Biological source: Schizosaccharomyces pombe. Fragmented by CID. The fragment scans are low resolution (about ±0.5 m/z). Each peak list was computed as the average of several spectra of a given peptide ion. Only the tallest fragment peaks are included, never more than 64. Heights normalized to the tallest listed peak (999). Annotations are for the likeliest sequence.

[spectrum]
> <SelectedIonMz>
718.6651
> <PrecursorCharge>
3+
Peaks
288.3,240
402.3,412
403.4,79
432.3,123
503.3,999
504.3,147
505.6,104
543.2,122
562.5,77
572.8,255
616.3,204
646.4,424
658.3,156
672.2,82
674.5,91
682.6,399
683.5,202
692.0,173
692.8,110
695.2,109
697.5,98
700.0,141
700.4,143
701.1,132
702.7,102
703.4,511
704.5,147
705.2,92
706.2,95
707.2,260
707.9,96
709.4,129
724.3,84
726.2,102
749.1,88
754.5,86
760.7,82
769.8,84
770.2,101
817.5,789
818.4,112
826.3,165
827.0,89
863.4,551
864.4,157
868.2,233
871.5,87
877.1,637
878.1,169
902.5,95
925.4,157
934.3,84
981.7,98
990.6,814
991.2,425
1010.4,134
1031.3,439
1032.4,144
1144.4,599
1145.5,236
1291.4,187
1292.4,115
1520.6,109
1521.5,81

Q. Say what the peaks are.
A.
288.3	y2 +IR
402.3	y3 +N
503.3	y4 +T
616.3	y5 +I
703.4	y6 +S
863.4	y7 +C(cam)
432.3	y7^2+
1010.4	y8 +F
562.5	y9^2+ +L
700.4	y11^2+ +FE
749.1	y12^2+ +P
543.2	b5
658.3	b6 +D
1031.3	b9 +PFE
1144.4	b10 +L
572.8	b10^2+
1291.4	b11 +F
646.4	b11^2+
726.2	b12^2+ +C(cam)
769.8	b13^2+ +S
826.3	b14^2+ +I
877.1	b15^2+ +T
990.6	b17^2+ +NI
1520.6	b13-H2O
817.5	b14-H2O^2+
403.4	y3 isotope
504.3	y4 isotope
704.5	y6 isotope
864.4	y7 isotope
1032.4	b9 isotope
1145.5	b10 isotope
1292.4	b11 isotope
1521.5	b13-H2O isotope

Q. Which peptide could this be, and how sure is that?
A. DPNSEDPFELFC(cam)SITNIR (confidence 99%)

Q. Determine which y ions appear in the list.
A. y2, y3, y4, y5, y6, y7, y8, y9, y11 and y12.